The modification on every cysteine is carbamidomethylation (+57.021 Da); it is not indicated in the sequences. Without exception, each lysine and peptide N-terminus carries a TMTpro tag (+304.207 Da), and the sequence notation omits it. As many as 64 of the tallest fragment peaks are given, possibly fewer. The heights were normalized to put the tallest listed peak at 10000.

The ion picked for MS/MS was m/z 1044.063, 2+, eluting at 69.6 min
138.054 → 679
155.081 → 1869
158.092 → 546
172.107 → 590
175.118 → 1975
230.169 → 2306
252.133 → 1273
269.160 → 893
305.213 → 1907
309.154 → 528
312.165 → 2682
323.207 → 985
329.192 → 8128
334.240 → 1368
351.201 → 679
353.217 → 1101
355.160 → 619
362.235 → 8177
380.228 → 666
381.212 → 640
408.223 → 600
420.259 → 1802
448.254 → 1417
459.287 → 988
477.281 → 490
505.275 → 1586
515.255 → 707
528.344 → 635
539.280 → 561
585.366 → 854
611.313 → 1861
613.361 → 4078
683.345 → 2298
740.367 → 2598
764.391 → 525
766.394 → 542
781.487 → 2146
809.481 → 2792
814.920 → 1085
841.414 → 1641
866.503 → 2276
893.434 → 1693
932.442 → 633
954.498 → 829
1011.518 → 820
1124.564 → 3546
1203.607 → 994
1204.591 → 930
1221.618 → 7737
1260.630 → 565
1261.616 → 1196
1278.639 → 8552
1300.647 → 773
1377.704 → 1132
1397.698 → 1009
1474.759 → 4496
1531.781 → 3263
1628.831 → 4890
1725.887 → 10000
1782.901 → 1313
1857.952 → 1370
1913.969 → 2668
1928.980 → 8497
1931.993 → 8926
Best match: GPPGPVGPP(ox)GLTGPAGEPGR
Match confidence: probable
Modifications: oxidation on P9
Share of listed intensity explained: 74%
Protein's organism: Mus musculus
Neutral mass: 2086.111 Da
Order not fixed by the main ion series: P14-A15, G16-E17, P18-G19
Peak annotations:
internal PG 155.08
y1-NH3 158.09
y1 175.12
internal PPG 252.13
intact tag 305.21
y3-NH3 312.17
y3 329.19
a1 334.24
internal PGPV 351.20
internal PAGE 355.16
b1 362.24
internal PP(ox)GL 381.21
internal PGPVG 408.22
internal PPGPV 448.25
b2 459.29
internal PPGPVG 505.28
y5 515.26
a3 528.34
internal PP(ox)GLTG 539.28
a4 585.37
y13++ 611.31
b4 613.36
y7 683.35
y8 740.37
y17++ 766.39
a6 781.49
b6 809.48
y18++ 814.92
y9 841.41
b7 866.50
y10 954.50
y11 1011.52
y12 1124.56
y13-H2O 1203.61
y13-NH3 1204.59
y13 1221.62
y14-H2O 1260.63
y14-NH3 1261.62
y14 1278.64
y15 1377.70
y16 1474.76
y17 1531.78
y18 1628.83
y19 1725.89

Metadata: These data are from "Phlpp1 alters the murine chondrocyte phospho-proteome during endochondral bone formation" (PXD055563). The sample material stems from Mus musculus. Recorded for this sample: material: chondrocytes; extract: total protein (unenriched); fraction: 12. Peptides were generated by digestion with trypsin. Data were collected on Orbitrap Fusion Lumos.